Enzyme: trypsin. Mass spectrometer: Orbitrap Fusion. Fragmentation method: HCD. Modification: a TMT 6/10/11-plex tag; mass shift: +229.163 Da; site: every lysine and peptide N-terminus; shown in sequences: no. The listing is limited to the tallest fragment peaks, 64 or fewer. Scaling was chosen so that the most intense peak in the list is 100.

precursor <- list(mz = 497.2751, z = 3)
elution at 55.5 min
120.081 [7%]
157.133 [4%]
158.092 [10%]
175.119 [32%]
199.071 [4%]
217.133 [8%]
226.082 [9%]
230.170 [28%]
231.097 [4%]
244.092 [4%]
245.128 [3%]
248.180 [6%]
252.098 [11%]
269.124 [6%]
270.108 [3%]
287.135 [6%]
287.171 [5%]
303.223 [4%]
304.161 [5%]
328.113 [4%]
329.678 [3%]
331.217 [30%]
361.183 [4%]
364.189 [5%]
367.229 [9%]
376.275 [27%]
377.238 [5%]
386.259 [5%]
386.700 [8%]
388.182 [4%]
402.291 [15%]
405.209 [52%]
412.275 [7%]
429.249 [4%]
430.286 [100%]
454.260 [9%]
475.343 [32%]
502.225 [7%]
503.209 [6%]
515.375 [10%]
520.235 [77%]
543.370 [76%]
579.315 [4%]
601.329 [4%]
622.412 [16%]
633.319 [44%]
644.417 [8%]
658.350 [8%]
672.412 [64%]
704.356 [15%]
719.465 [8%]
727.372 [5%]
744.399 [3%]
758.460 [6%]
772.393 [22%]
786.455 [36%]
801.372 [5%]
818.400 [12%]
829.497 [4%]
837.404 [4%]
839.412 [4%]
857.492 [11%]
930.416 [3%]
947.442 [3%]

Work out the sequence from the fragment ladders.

For the precursor at m/z 497.2751 in charge state 3+, the neutral mass is 1488.803 Da.

y ladder as read from the C-terminus, with water plus a proton (19.018) as the base:
y1 175.119: +156.101 = R
y2 304.161: +129.042 = E
y3 405.209: +101.048 = T
y4 520.235: +115.026 = D
y5 633.319: +113.084 = L/I
y6 704.356: +71.037 = A
y7 818.400: +114.044 = N
y8 947.442: +129.042 = E
MH+ exceeds the last y ion by 542.37, corresponding to unidentified residues

b series, N-terminal end first, starting from the mass of a proton (1.007):
b1 331.217: +330.210 = T with the terminal +229.16
b2 430.286: +99.069 = V
b3 543.370: +113.084 = L/I
b4 672.412: +129.042 = E
b5 786.455: +114.043 = N
b6 857.492: +71.037 = A

matched_peptide = TVIENALDTER; calculated_mass = 1488.799 Da. The ladders do not distinguish L from I.

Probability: 0.99
Fragment ions:
y1-NH3: 158.092
y1: 175.119
internal EN-H2O: 226.082
tag ion: 230.170
internal TE: 231.097
internal EN: 244.092
y2-NH3: 287.135
a1: 303.223
y2: 304.161
b1: 331.217
y3-NH3: 388.182
a2: 402.291
y3: 405.209
b2-H2O: 412.275
b2: 430.286
y4-H2O: 502.225
y4-NH3: 503.209
a3: 515.375
y4: 520.235
b3: 543.370
y5: 633.319
a4: 644.417
b4: 672.412
y6: 704.356
a5: 758.460
b5: 786.455
y7-NH3: 801.372
y7: 818.400
a6: 829.497
b6: 857.492
y8-NH3: 930.416
y8: 947.442